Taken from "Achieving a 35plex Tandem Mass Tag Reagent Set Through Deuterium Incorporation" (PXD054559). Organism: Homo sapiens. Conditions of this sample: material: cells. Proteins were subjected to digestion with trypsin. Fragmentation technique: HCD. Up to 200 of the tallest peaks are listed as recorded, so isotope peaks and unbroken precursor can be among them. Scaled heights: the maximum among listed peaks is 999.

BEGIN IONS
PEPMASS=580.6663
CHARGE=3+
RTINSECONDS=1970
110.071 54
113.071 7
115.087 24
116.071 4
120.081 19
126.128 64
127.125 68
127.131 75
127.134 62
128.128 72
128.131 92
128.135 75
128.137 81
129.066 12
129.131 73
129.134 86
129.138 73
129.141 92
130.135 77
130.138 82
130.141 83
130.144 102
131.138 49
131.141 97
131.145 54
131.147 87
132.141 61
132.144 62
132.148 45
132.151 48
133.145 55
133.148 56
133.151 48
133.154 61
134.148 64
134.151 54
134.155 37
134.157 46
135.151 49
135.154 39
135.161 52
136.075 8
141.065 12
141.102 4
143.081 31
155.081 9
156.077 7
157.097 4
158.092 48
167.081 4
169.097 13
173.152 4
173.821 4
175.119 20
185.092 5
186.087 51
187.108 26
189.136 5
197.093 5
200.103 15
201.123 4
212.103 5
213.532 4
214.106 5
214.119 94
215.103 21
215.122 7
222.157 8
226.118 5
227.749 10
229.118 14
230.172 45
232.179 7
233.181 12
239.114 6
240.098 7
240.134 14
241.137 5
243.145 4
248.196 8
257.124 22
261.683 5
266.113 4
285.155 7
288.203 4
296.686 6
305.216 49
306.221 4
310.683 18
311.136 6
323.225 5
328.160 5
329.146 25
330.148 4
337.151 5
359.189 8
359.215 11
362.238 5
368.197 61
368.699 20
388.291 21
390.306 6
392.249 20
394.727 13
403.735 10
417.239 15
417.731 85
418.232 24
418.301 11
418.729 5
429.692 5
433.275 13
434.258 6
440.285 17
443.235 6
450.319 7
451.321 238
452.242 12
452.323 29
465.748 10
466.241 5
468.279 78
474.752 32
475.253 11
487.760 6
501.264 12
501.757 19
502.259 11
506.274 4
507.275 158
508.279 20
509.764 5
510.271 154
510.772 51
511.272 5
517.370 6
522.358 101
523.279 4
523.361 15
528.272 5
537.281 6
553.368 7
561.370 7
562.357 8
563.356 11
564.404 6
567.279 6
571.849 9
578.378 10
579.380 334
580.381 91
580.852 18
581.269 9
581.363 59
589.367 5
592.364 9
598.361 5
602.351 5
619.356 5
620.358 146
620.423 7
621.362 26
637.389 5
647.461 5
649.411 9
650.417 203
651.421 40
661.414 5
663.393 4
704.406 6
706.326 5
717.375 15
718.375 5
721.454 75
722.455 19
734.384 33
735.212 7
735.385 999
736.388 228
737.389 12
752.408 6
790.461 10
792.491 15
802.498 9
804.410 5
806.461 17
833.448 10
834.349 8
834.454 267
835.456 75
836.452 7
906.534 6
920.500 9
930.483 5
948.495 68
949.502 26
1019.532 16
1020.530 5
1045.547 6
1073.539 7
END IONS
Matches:
- [+304.2071]-SDIDVNAAAGAK[+304.2071] - near certain
Elemental formula: C62[13C]14H128N16[15N]4O25 | Precursor error: +3.5 ppm | Share of listed intensity explained: 75% | Species: Homo sapiens
Peak assignments:
735.385 b(4)
834.454 b(5)
451.321 y(1)
736.388 b(4) iso1
650.417 y(4)
507.275 b(2)
620.358 b(3)
130.144 tag reporter
522.358 y(2)
131.141 tag reporter
214.119 internal-VN
129.141 tag reporter
128.131 tag reporter
131.147 tag reporter
129.134 tag reporter
130.141 tag reporter
130.138 tag reporter
128.137 tag reporter
130.135 tag reporter
721.454 y(5)
127.131 tag reporter
835.456 b(5) iso1
128.135 tag reporter
129.138 tag reporter
129.131 tag reporter
128.128 tag reporter
948.495 b(6)
127.125 tag reporter
126.128 tag reporter
134.148 tag reporter
132.144 tag reporter
127.134 tag reporter
132.141 tag reporter
133.154 tag reporter
133.148 tag reporter
133.145 tag reporter
131.145 tag reporter
134.151 tag reporter
135.161 tag reporter
186.087 internal-NA
305.216 tag ion
135.151 tag reporter
131.138 tag reporter
132.151 tag reporter
133.151 tag reporter
158.092 internal-NA-CO
134.157 tag reporter
132.148 tag reporter
651.421 y(4) iso1
135.154 tag reporter
134.155 tag reporter
143.081 internal-AA
452.323 y(1) iso1
621.362 b(3) iso1
187.108 internal-DV-CO
949.502 b(6) iso1
329.146 internal-DVN
115.087 internal-AA-CO
257.124 internal-NAA
215.103 internal-DV
392.249 b(1)
508.279 b(2) iso1
722.455 y(5) iso1
806.461 a(5)
1019.532 b(7)
792.491 y(6)
523.361 y(2) iso1
200.103 internal-AAG
717.375 b(4)-H2O
229.118 internal-DI
129.066 internal-AG
737.389 b(4) iso2
592.364 a(3)
920.500 a(6)
562.357 y(3)-NH3
836.452 b(5) iso2
561.370 y(3)-H2O
285.155 internal-VNA
1073.539 b(8)-NH3
215.122 internal-VN iso1
906.534 y(7)
718.375 b(4)-H2O iso1
328.160 internal-NAAA
602.351 b(3)-H2O
1020.530 b(7) iso1
930.483 b(6)-H2O
261.683 y(2)^2+
306.221 tag ion iso1
201.123 internal-DI-CO
330.148 internal-DVN iso1